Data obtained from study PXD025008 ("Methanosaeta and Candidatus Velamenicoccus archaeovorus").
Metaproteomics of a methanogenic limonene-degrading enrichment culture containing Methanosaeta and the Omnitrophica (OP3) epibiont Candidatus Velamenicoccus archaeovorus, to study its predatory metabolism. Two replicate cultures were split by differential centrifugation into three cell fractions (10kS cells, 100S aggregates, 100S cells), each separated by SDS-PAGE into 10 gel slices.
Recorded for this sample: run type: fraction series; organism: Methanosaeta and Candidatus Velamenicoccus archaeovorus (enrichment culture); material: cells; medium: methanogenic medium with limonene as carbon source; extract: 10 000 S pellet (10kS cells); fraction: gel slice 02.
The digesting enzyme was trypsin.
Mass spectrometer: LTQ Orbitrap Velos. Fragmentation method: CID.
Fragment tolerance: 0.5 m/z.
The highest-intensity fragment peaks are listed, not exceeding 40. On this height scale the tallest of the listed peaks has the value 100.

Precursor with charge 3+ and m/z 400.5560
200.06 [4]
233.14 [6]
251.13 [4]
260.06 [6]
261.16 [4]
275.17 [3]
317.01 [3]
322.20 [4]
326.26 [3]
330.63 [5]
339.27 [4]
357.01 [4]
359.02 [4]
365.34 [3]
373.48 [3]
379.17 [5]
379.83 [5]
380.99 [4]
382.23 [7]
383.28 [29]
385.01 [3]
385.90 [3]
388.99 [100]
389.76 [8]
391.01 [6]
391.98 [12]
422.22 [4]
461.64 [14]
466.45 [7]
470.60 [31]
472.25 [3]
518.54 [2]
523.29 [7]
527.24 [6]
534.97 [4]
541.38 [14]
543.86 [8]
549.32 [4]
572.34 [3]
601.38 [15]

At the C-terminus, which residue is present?
Lysine, i.e. K.

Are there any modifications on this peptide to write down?
Modifications to report: none.

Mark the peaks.
y3 +QFK (422.22), y4 +T (523.29), y6++ +NQ (383.28), y9++ +HAI (543.86), b2 +IH (251.13), b3 +A (322.20), b5 +IN (549.32)

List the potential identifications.
IHAINQTQFK [99%]

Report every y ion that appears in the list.
y3, y4, y6 and y9.

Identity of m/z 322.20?
m/z 322.20 is identified as b3, representing the first 3 residues (IHA), charge 1+.